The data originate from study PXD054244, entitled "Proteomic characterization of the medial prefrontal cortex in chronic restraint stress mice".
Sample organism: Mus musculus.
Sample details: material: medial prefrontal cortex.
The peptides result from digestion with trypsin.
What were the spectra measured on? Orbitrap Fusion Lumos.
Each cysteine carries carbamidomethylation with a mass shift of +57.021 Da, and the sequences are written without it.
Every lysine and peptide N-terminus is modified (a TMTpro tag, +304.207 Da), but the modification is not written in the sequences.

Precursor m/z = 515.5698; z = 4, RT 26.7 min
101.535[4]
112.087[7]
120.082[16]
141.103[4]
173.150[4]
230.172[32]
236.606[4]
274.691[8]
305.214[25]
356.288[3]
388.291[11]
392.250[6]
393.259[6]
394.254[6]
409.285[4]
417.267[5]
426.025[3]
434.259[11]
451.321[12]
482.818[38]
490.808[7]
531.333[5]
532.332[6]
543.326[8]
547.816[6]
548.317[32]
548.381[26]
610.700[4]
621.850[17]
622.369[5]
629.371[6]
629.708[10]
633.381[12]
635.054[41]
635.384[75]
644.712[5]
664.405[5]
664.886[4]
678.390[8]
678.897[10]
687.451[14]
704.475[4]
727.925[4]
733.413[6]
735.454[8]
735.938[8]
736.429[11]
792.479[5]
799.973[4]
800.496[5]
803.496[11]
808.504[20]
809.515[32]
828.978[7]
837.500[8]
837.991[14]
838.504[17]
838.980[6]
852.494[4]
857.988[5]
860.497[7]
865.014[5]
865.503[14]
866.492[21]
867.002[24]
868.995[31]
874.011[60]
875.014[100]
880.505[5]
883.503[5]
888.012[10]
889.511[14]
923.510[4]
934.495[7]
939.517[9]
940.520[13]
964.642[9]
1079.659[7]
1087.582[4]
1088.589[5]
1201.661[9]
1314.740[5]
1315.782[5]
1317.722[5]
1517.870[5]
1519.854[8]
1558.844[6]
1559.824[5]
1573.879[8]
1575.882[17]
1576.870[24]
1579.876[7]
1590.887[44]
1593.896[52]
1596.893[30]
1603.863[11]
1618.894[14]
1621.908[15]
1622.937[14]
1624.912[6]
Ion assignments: 451.321 is y1 +K | 548.381 is y2 +P | 274.691 is y2++ | 704.475 is y3 +R | 409.285 is y4++ +I | 964.642 is y5 +F | 482.818 is y5++ | 1079.659 is y6 +D | 434.259 is b1 +E | 490.808 is b3++ +NK | 548.317 is b4++ +D | 621.850 is b5++ +F | 678.390 is b6++ +I | 687.451 is y3-NH3 | 531.333 is y6-H2O++ | 112.087 is imm R-NH3 | 120.082 is imm F | 305.214 is cleaved tag | 678.897 is b6++ isotope
Shortlist: {"ENKDFIRPK": "confident, 99%"}
Modified residues: only the fixed ones; Calculated monoisotopic mass: 2058.2407 Da; Backbone bonds with an ion: 7 of 8; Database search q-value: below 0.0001; Protein match: Serine/threonine-protein kinase DCLK1 (Dclk1, Q9JLM8); Species: Mus musculus; Residues whose order the peaks leave open: N2-K3